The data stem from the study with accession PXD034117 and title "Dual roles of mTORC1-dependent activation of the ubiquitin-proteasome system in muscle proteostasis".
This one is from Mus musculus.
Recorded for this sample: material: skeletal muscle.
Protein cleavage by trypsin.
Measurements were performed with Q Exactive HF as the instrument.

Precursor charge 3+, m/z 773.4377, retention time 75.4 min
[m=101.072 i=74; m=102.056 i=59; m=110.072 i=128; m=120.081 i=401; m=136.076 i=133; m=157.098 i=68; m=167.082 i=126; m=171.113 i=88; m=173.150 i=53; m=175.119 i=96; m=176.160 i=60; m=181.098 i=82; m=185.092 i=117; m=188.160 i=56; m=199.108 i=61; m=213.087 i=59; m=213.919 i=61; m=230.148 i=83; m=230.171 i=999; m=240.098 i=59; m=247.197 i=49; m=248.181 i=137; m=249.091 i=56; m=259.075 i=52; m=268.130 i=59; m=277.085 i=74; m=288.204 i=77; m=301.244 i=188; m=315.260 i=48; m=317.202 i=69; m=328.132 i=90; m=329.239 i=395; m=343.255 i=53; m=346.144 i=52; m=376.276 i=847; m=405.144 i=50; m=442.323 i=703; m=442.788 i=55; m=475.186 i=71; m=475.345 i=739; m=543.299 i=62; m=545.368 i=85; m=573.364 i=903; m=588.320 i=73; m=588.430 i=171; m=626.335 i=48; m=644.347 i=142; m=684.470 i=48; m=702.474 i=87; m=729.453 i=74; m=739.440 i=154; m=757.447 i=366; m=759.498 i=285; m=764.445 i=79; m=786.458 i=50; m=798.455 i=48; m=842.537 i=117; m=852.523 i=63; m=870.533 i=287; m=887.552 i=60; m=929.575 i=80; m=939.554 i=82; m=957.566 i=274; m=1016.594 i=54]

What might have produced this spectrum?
{"(tmt)-VLMPSLSPTM(ox)EQGNIVK(tmt)": "very strong"}

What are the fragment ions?
imm. Q (101.072), imm. E (102.056), int(PS-CO) (157.098), int(PS-H2O) (167.082), int(PT-CO) (171.113), int(PT-H2O) (181.098), int(PS) (185.092), int(PT) (199.108), tag ion (230.171), int(TM(ox)) (249.091), int(M(ox)E-H2O) (259.075), int(M(ox)E) (277.085), a1+ (301.244), int(PTM(ox)-H2O) (328.132), b1+ (329.239), int(PTM(ox)) (346.144), y1+ (376.276), int(M(ox)EQ) (405.144), b2+ (442.323), int(PTM(ox)E) (475.186), y2+ (475.345), a3+ (545.368), b3+ (573.364), y3+ (588.430), y4+ (702.474), a5+ (729.453), b5-H2O+ (739.440), b5+ (757.447), y5+ (759.498), a6+ (842.537), b6-H2O+ (852.523), b6+ (870.533), y6+ (887.552), a7+ (929.575), b7-H2O+ (939.554), b7+ (957.566), y7+ (1016.594)

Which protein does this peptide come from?
Pyruvate dehydrogenase protein X component, mitochondrial (Pdhx, Q8BKZ9), residues 59 to 75.

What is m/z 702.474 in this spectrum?
The ion y4+ accounts for m/z 702.474: the last 4 residues (NIVK), charge 1+.

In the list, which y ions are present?
y1, y2, y3, y4, y5, y6 and y7.